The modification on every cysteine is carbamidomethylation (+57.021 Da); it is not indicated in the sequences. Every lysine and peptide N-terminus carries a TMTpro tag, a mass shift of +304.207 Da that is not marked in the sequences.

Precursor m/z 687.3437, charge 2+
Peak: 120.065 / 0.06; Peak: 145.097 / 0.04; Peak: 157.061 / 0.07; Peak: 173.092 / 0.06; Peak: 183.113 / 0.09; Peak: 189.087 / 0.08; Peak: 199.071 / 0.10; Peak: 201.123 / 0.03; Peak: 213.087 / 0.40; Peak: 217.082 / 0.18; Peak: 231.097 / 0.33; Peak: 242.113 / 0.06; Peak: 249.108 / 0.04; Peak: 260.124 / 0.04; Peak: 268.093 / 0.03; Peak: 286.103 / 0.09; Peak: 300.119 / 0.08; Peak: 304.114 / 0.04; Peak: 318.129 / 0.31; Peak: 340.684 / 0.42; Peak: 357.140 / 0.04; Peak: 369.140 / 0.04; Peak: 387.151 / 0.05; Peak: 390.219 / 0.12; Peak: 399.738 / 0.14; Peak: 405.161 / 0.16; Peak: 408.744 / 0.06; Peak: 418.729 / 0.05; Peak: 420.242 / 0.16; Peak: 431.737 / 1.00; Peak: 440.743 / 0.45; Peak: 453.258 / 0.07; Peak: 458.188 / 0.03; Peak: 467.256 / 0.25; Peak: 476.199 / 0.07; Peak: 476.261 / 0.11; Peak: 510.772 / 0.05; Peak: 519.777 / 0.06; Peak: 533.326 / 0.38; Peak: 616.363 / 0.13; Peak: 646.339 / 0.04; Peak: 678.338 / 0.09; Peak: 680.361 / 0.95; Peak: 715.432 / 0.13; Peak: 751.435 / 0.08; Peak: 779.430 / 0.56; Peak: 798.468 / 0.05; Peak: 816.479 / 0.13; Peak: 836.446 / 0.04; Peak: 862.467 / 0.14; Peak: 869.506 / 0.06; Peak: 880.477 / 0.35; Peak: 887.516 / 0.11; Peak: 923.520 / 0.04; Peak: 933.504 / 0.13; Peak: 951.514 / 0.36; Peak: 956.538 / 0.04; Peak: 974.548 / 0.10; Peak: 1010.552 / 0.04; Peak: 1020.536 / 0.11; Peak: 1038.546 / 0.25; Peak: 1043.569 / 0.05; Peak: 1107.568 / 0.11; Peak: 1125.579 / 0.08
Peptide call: DLM[Oxidation]VTASSET
Estimated confidence: very high, 99%
Not ruled out: none
Chemical formula: C50[13C]7H97N11[15N]2O23S
Calculated mass: 1372.6717 Da
Bonds covered: 9 of 9
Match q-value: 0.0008
Species: Mus musculus
Precursor neutral mass: 1372.673 Da
Specificity: one end was not made by the enzyme
Stretches of unproven order: none
Ion assignments: [(120.065, "y1"), (249.108, "y2"), (420.242, "b1"), (533.326, "b2"), (680.361, "b3"), (779.430, "b4"), (880.477, "b5"), (951.514, "b6"), (1038.546, "b7"), (1125.579, "b8"), (231.097, "y2-H2O"), (318.129, "y3-H2O"), (405.161, "y4-H2O"), (476.199, "y5-H2O"), (616.363, "b3-CH4SO"), (715.432, "b4-CH4SO"), (816.479, "b5-CH4SO"), (862.467, "b5-H2O"), (887.516, "b6-CH4SO"), (933.504, "b6-H2O"), (974.548, "b7-CH4SO"), (1020.536, "b7-H2O"), (1107.568, "b8-H2O"), (751.435, "a4"), (923.520, "a6"), (1010.552, "a7"), (678.338, "precursor-H2O^2"), (145.097, "TA-CO internal"), (173.092, "TA internal"), (183.113, "VT-H2O internal"), (189.087, "SE-CO internal"), (199.071, "SE-H2O internal"), (201.123, "VT internal"), (217.082, "SE internal"), (242.113, "TAS-H2O internal"), (260.124, "TAS internal"), (286.103, "SSE-H2O internal"), (304.114, "SSE internal")]

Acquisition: Sample origin: Mus musculus. Proximity biotinylation with an Arl13b-TurboID knock-in mouse was used to map the proteome of primary cilia in brain and compare it with kidney cilia. Streptavidin-enriched biotinylated proteins from TurboID and control tissues were quantified by multiplexed TMTpro proteomics after high-pH fractionation. Enzyme used for proteolysis: trypsin. Tandem mass spectra were obtained by HCD.